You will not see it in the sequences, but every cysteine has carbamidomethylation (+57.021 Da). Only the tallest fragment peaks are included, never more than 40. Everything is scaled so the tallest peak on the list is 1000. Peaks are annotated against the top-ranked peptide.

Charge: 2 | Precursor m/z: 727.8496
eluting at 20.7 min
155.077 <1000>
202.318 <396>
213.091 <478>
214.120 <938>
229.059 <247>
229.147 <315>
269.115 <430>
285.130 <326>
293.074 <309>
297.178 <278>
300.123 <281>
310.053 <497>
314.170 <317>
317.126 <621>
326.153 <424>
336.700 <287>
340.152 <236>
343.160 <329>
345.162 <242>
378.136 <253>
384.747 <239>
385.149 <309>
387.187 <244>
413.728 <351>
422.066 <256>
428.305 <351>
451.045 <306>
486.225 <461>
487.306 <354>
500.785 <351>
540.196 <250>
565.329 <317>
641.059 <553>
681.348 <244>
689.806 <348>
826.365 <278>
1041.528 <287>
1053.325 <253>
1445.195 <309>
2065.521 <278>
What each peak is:
b_3: 214.12
b_4: 343.16
b_11: 826.37
Best match: AAAEGGAGPGSASPAGAR [0.60]

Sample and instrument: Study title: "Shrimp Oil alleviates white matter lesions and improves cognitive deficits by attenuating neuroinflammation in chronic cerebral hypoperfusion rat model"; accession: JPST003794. The proteins had been digested by trypsin.